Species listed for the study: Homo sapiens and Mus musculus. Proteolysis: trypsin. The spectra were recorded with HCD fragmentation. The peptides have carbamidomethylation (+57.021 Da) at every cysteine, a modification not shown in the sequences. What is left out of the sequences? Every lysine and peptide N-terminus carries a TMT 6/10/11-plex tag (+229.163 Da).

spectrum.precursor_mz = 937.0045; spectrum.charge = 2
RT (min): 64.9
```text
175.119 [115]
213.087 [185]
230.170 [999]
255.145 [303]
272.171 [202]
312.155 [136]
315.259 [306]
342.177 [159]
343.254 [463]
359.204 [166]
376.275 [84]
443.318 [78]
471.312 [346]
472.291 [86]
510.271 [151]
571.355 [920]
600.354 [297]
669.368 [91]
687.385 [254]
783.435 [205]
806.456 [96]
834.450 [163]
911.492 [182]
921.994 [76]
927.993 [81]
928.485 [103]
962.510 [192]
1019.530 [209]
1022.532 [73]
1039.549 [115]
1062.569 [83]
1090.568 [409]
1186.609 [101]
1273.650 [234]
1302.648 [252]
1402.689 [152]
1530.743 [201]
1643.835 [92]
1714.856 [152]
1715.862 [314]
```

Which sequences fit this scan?
LQESFQGAPDVISPR [0.99]

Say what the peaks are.
175.119 (y1+) | 213.087 (internal PD) | 230.170 (whole tag) | 255.145 (y2-NH3+) | 272.171 (y2+) | 312.155 (internal PDV) | 315.259 (a1+) | 342.177 (y3-NH3+) | 343.254 (b1+) | 359.204 (y3+) | 443.318 (a2+) | 471.312 (b2+) | 472.291 (y4+) | 571.355 (y5+) | 600.354 (b3+) | 669.368 (b4-H2O+) | 687.385 (b4+) | 783.435 (y7+) | 806.456 (a5+) | 834.450 (b5+) | 911.492 (y9+) | 927.993 (precursor-H2O++) | 928.485 (precursor-NH3++) | 962.510 (b6+) | 1019.530 (b7+) | 1022.532 (y10-NH3+) | 1039.549 (y10+) | 1062.569 (a8+) | 1090.568 (b8+) | 1186.609 (y11+) | 1273.650 (y12+) | 1302.648 (b10+) | 1402.689 (y13+) | 1530.743 (y14+)

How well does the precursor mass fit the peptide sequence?
Error in ppm: 0.0 (calculated m/z 937.0045).

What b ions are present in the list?
b1, b2, b3, b4, b5, b6, b7, b8 and b10.